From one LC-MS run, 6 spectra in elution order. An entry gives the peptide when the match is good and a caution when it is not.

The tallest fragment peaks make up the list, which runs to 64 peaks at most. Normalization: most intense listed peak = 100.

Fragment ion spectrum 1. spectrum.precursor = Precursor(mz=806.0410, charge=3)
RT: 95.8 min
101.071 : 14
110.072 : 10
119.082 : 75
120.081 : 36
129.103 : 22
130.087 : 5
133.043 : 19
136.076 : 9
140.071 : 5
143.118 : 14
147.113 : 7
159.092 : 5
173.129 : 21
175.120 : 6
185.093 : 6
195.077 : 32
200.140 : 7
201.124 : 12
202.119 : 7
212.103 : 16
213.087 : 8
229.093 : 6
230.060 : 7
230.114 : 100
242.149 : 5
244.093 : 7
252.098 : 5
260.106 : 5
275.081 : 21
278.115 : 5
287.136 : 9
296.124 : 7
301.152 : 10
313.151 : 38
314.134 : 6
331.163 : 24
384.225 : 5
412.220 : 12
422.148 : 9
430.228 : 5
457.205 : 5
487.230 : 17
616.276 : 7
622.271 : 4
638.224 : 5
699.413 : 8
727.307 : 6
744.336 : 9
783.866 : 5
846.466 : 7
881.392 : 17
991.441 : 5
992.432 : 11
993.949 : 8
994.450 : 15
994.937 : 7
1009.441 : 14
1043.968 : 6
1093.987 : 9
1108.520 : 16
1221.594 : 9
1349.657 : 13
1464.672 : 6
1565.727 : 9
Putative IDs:
1. TQTVC(cam)NFTDGALVQHQEWD(-h2o)GK (probable)
Share of listed intensity explained: 71%
Neutral mass: 2415.101 Da
Annotated peaks:
101.071 : 14 (Imm-Q)
110.072 : 10 (Imm-H)
119.082 : 75 (?)
120.081 : 36 (Imm-F)
129.103 : 22 (y1-H2O)
130.087 : 5 (y1-NH3)
133.043 : 19 (Imm-C(cam))
136.076 : 9 (?)
140.071 : 5 (?)
143.118 : 14 (?)
147.113 : 7 (y1)
159.092 : 5 (Imm-W)
173.129 : 21 (int. TV-CO)
175.120 : 6 (?)
185.093 : 6 (?)
195.077 : 32 (?)
200.140 : 7 (?)
201.124 : 12 (int. TV)
202.119 : 7 (a2)
212.103 : 16 (b2-H2O)
213.087 : 8 (b2-NH3)
229.093 : 6 (?)
230.060 : 7 (?)
230.114 : 100 (b2)
242.149 : 5 (int. GAL)
244.093 : 7 (int. DGA)
252.098 : 5 (?)
260.106 : 5 (int. VC(cam))
275.081 : 21 (int. C(cam)N)
278.115 : 5 (?)
287.136 : 9 (?)
296.124 : 7 (?)
301.152 : 10 (y3)
313.151 : 38 (b3-H2O)
314.134 : 6 (b3-NH3)
331.163 : 24 (b3)
384.225 : 5 (?)
412.220 : 12 (b4-H2O)
422.148 : 9 (int. C(cam)NF)
430.228 : 5 (b4)
457.205 : 5 (?)
487.230 : 17 (y4)
616.276 : 7 (y5)
622.271 : 4 (?)
638.224 : 5 (?)
699.413 : 8 (?)
727.307 : 6 (y6-NH3)
744.336 : 9 (y6)
783.866 : 5 (?)
846.466 : 7 (?)
881.392 : 17 (y7)
991.441 : 5 (y8-H2O)
992.432 : 11 (y8-NH3)
993.949 : 8 (y17²⁺)
994.450 : 15 (y17²⁺ 13C)
994.937 : 7 (?)
1009.441 : 14 (y8)
1043.968 : 6 (?)
1093.987 : 9 (y19²⁺)
1108.520 : 16 (y9)
1221.594 : 9 (y10)
1349.657 : 13 (y12)
1464.672 : 6 (y13)
1565.727 : 9 (y14)

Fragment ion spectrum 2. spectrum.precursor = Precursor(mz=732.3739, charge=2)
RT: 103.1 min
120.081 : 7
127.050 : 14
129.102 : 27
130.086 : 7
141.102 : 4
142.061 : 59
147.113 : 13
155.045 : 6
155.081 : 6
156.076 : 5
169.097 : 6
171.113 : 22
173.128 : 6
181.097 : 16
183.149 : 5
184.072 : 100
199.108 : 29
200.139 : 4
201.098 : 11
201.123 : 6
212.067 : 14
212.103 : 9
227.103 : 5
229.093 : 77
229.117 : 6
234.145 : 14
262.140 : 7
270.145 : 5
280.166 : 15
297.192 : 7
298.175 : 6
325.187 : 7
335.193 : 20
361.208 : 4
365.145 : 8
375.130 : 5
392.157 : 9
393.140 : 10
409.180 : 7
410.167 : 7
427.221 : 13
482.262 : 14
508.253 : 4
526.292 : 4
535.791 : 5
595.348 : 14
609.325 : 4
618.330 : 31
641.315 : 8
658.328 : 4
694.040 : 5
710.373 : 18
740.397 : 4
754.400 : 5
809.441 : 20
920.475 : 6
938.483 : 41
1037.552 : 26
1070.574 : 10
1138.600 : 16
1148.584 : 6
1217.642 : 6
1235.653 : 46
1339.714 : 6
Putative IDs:
1. (cam)-GNPTVEVDLFTSK (possible)
Neutral mass: 1462.733 Da
Annotated peaks:
120.081 : 7 (Imm-F)
127.050 : 14 (?)
129.102 : 27 (y1-H2O)
130.086 : 7 (y1-NH3)
141.102 : 4 (?)
142.061 : 59 (?)
147.113 : 13 (y1)
155.045 : 6 (?)
155.081 : 6 (?)
156.076 : 5 (?)
169.097 : 6 (?)
171.113 : 22 (int. PT-CO)
173.128 : 6 (int. TV-CO)
181.097 : 16 (int. PT-H2O)
183.149 : 5 (?)
184.072 : 100 (?)
199.108 : 29 (int. PT)
200.139 : 4 (?)
201.098 : 11 (a2)
201.123 : 6 (int. TV)
212.067 : 14 (b2-NH3)
212.103 : 9 (int. NP)
227.103 : 5 (?)
229.093 : 77 (b2)
229.117 : 6 (int. VE)
234.145 : 14 (y2)
262.140 : 7 (?)
270.145 : 5 (?)
280.166 : 15 (int. PTV-H2O)
297.192 : 7 (?)
298.175 : 6 (int. PTV)
325.187 : 7 (?)
335.193 : 20 (y3)
361.208 : 4 (?)
365.145 : 8 (?)
375.130 : 5 (?)
392.157 : 9 (?)
393.140 : 10 (?)
409.180 : 7 (b4-H2O)
410.167 : 7 (b4-NH3)
427.221 : 13 (int. PTVE)
482.262 : 14 (y4)
508.253 : 4 (b5-H2O)
526.292 : 4 (int. PTVEV)
535.791 : 5 (?)
595.348 : 14 (y5)
609.325 : 4 (y11-H2O²⁺)
618.330 : 31 (y11²⁺)
641.315 : 8 (int. PTVEVD)
658.328 : 4 (?)
694.040 : 5 (?)
710.373 : 18 (y6)
740.397 : 4 (?)
754.400 : 5 (?)
809.441 : 20 (y7)
920.475 : 6 (y8-H2O)
938.483 : 41 (y8)
1037.552 : 26 (y9)
1070.574 : 10 (?)
1138.600 : 16 (y10)
1148.584 : 6 (?)
1217.642 : 6 (y11-H2O)
1235.653 : 46 (y11)
1339.714 : 6 (?)

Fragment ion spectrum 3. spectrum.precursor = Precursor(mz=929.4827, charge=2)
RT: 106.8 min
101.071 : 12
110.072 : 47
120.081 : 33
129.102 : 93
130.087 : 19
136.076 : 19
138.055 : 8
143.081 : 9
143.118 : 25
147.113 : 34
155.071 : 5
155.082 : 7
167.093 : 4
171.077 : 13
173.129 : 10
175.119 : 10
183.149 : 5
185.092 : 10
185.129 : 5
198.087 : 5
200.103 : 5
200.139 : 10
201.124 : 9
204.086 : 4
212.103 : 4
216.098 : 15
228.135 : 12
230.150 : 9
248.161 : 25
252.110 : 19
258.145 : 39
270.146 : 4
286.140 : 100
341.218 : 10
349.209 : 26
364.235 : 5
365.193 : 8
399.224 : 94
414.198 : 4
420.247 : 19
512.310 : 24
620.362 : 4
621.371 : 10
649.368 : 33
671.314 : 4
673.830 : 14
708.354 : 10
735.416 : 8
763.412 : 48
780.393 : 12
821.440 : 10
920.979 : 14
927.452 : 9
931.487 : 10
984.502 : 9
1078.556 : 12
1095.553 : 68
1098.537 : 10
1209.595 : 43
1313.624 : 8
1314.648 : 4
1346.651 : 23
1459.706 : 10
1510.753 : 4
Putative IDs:
1. (cam)-VELLHNPAFC(cam)SLATTK (likely)
Neutral mass: 1856.951 Da
Annotated peaks:
101.071 : 12 (?)
110.072 : 47 (Imm-H)
120.081 : 33 (Imm-F)
129.102 : 93 (a1)
130.087 : 19 (y1-NH3)
136.076 : 19 (?)
138.055 : 8 (?)
143.081 : 9 (?)
143.118 : 25 (?)
147.113 : 34 (y1)
155.071 : 5 (?)
155.082 : 7 (?)
167.093 : 4 (?)
171.077 : 13 (?)
173.129 : 10 (int. SL-CO)
175.119 : 10 (?)
183.149 : 5 (?)
185.092 : 10 (?)
185.129 : 5 (int. LA)
198.087 : 5 (?)
200.103 : 5 (?)
200.139 : 10 (?)
201.124 : 9 (int. SL)
204.086 : 4 (?)
212.103 : 4 (int. NP)
216.098 : 15 (?)
228.135 : 12 (?)
230.150 : 9 (y2-H2O)
248.161 : 25 (y2)
252.110 : 19 (int. HN)
258.145 : 39 (a2)
270.146 : 4 (?)
286.140 : 100 (b2)
341.218 : 10 (?)
349.209 : 26 (y3)
364.235 : 5 (int. LLH)
365.193 : 8 (int. LHN)
399.224 : 94 (b3)
414.198 : 4 (?)
420.247 : 19 (y4)
512.310 : 24 (b4)
620.362 : 4 (y6)
621.371 : 10 (a5)
649.368 : 33 (b5)
671.314 : 4 (?)
673.830 : 14 (y12²⁺)
708.354 : 10 (?)
735.416 : 8 (a6)
763.412 : 48 (b6)
780.393 : 12 (y7)
821.440 : 10 (?)
920.979 : 14 (?)
927.452 : 9 (?)
931.487 : 10 (?)
984.502 : 9 (?)
1078.556 : 12 (?)
1095.553 : 68 (y10)
1098.537 : 10 (?)
1209.595 : 43 (y11)
1313.624 : 8 (?)
1314.648 : 4 (?)
1346.651 : 23 (y12)
1459.706 : 10 (?)
1510.753 : 4 (?)

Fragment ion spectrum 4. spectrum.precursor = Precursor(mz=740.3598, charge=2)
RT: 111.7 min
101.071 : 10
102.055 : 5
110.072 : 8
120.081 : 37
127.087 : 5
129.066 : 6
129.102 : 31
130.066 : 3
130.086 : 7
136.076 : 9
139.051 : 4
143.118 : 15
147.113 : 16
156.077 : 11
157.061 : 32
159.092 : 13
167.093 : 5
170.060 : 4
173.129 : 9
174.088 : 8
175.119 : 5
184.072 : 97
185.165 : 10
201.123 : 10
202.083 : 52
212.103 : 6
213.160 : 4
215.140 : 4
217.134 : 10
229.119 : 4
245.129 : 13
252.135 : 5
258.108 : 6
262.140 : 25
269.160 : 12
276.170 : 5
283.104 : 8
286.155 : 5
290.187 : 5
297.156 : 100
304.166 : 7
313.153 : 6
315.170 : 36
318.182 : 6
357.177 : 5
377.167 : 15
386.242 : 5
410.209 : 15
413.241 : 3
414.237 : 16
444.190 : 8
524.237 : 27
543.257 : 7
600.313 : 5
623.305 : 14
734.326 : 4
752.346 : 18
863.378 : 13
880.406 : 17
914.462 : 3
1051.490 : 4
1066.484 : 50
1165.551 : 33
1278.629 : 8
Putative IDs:
1. (cam)-GSIVWQEVFDDK (likely)
Neutral mass: 1478.705 Da
Annotated peaks:
101.071 : 10 (Imm-Q)
102.055 : 5 (Imm-E)
110.072 : 8 (?)
120.081 : 37 (Imm-F)
127.087 : 5 (?)
129.066 : 6 (?)
129.102 : 31 (y1-H2O)
130.066 : 3 (?)
130.086 : 7 (y1-NH3)
136.076 : 9 (?)
139.051 : 4 (?)
143.118 : 15 (?)
147.113 : 16 (y1)
156.077 : 11 (?)
157.061 : 32 (?)
159.092 : 13 (Imm-W)
167.093 : 5 (?)
170.060 : 4 (?)
173.129 : 9 (int. SI-CO)
174.088 : 8 (a2)
175.119 : 5 (?)
184.072 : 97 (b2-H2O)
185.165 : 10 (int. IV-CO)
201.123 : 10 (int. SI)
202.083 : 52 (b2)
212.103 : 6 (?)
213.160 : 4 (int. IV)
215.140 : 4 (?)
217.134 : 10 (?)
229.119 : 4 (int. EV)
245.129 : 13 (?)
252.135 : 5 (?)
258.108 : 6 (int. QE)
262.140 : 25 (y2)
269.160 : 12 (?)
276.170 : 5 (?)
283.104 : 8 (?)
286.155 : 5 (int. VW)
290.187 : 5 (?)
297.156 : 100 (b3-H2O)
304.166 : 7 (?)
313.153 : 6 (?)
315.170 : 36 (b3)
318.182 : 6 (?)
357.177 : 5 (int. QEV)
377.167 : 15 (y3)
386.242 : 5 (a4)
410.209 : 15 (?)
413.241 : 3 (?)
414.237 : 16 (b4)
444.190 : 8 (int. WQE)
524.237 : 27 (y4)
543.257 : 7 (int. VWQE)
600.313 : 5 (b5)
623.305 : 14 (y5)
734.326 : 4 (?)
752.346 : 18 (y6)
863.378 : 13 (y7-NH3)
880.406 : 17 (y7)
914.462 : 3 (?)
1051.490 : 4 (?)
1066.484 : 50 (y8)
1165.551 : 33 (y9)
1278.629 : 8 (y10)

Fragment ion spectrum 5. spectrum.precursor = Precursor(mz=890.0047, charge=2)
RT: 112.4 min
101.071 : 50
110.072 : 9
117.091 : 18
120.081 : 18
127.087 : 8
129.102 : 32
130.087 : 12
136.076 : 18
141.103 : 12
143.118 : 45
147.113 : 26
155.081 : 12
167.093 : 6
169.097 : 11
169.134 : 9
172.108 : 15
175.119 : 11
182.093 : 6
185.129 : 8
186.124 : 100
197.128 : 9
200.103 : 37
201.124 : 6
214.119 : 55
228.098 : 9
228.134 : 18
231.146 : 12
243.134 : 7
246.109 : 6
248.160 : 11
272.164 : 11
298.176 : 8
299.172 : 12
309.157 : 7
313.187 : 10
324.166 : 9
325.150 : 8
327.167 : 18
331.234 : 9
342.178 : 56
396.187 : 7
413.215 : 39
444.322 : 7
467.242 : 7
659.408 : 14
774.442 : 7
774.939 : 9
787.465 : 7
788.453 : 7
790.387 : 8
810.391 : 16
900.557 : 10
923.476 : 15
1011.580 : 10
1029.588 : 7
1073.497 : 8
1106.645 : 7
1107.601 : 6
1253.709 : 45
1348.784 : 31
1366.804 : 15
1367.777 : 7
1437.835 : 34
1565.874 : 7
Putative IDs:
1. NVQALE(-h2o)IELQSQLALK (likely)
2. NVQALEIE(-h2o)LQSQLALK (unlikely)
Protein's organism: Homo sapiens
Neutral mass: 1777.995 Da
Annotated peaks under the best match:
101.071 : 50 (Imm-Q)
110.072 : 9 (?)
117.091 : 18 (?)
120.081 : 18 (?)
127.087 : 8 (?)
129.102 : 32 (y1-H2O)
130.087 : 12 (y1-NH3)
136.076 : 18 (?)
141.103 : 12 (?)
143.118 : 45 (?)
147.113 : 26 (y1)
155.081 : 12 (?)
167.093 : 6 (?)
169.097 : 11 (?)
169.134 : 9 (?)
172.108 : 15 (int. QA-CO)
175.119 : 11 (?)
182.093 : 6 (?)
185.129 : 8 (int. AL)
186.124 : 100 (a2)
197.128 : 9 (?)
200.103 : 37 (int. QA)
201.124 : 6 (?)
214.119 : 55 (b2)
228.098 : 9 (?)
228.134 : 18 (int. VQ)
231.146 : 12 (?)
243.134 : 7 (int. IE)
246.109 : 6 (?)
248.160 : 11 (?)
272.164 : 11 (?)
298.176 : 8 (?)
299.172 : 12 (int. VQA)
309.157 : 7 (?)
313.187 : 10 (int. QAL)
324.166 : 9 (b3-H2O)
325.150 : 8 (b3-NH3)
327.167 : 18 (?)
331.234 : 9 (y3)
342.178 : 56 (b3)
396.187 : 7 (b4-NH3)
413.215 : 39 (b4)
444.322 : 7 (y4)
467.242 : 7 (?)
659.408 : 14 (y6)
774.442 : 7 (y14-H2O²⁺)
774.939 : 9 (y14-NH3²⁺)
787.465 : 7 (y7)
788.453 : 7 (?)
790.387 : 8 (?)
810.391 : 16 (?)
900.557 : 10 (y8)
923.476 : 15 (?)
1011.580 : 10 (y9-H2O)
1029.588 : 7 (y9)
1073.497 : 8 (?)
1106.645 : 7 (?)
1107.601 : 6 (?)
1253.709 : 45 (y11)
1348.784 : 31 (y12-H2O)
1366.804 : 15 (y12)
1367.777 : 7 (?)
1437.835 : 34 (y13)
1565.874 : 7 (y14)

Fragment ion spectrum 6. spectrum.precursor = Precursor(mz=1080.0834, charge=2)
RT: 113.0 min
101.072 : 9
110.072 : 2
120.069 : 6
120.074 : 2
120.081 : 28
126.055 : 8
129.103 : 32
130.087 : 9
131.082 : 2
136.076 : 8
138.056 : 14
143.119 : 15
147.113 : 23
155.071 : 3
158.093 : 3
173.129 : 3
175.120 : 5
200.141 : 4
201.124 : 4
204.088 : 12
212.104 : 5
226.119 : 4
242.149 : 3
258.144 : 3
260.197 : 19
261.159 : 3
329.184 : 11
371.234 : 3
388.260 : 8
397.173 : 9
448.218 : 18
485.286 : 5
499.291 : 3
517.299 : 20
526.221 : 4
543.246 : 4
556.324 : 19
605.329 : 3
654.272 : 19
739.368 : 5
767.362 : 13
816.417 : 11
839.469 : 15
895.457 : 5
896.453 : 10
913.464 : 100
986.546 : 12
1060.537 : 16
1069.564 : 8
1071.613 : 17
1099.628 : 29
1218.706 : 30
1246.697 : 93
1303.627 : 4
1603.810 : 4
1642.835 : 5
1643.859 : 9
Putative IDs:
1. (cam)-RTVAAPSVFIFPPSDEQLK (possible)
Neutral mass: 2158.152 Da
Annotated peaks:
101.072 : 9 (Imm-Q)
110.072 : 2 (?)
120.069 : 6 (?)
120.074 : 2 (?)
120.081 : 28 (Imm-F)
126.055 : 8 (?)
129.103 : 32 (y1-H2O)
130.087 : 9 (y1-NH3)
131.082 : 2 (?)
136.076 : 8 (?)
138.056 : 14 (?)
143.119 : 15 (?)
147.113 : 23 (y1)
155.071 : 3 (?)
158.093 : 3 (?)
173.129 : 3 (int. TV-CO)
175.120 : 5 (?)
200.141 : 4 (?)
201.124 : 4 (int. TV)
204.088 : 12 (?)
212.104 : 5 (?)
226.119 : 4 (?)
242.149 : 3 (int. QL)
258.144 : 3 (?)
260.197 : 19 (y2)
261.159 : 3 (int. FI)
329.184 : 11 (?)
371.234 : 3 (y3-NH3)
388.260 : 8 (y3)
397.173 : 9 (int. PPSD)
448.218 : 18 (?)
485.286 : 5 (b4)
499.291 : 3 (y4-H2O)
517.299 : 20 (y4)
526.221 : 4 (?)
543.246 : 4 (?)
556.324 : 19 (b5)
605.329 : 3 (?)
654.272 : 19 (int. PPSDEQ)
739.368 : 5 (?)
767.362 : 13 (?)
816.417 : 11 (y7)
839.469 : 15 (b8)
895.457 : 5 (y8-H2O)
896.453 : 10 (y8-NH3)
913.464 : 100 (y8)
986.546 : 12 (b9)
1060.537 : 16 (y9)
1069.564 : 8 (?)
1071.613 : 17 (?)
1099.628 : 29 (b10)
1218.706 : 30 (a11)
1246.697 : 93 (b11)
1303.627 : 4 (?)
1603.810 : 4 (y14)
1642.835 : 5 (b15)
1643.859 : 9 (?)

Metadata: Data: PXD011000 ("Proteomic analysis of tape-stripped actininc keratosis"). Species sampled: Homo sapiens. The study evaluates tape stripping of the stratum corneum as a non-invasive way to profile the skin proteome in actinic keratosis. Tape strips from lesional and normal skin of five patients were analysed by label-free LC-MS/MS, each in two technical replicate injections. The sample: material: skin stratum corneum (tape strip); clinical group: actinic keratosis lesion. Proteolysis was carried out with trypsin. Tandem mass spectra were obtained on Q Exactive by means of HCD fragmentation.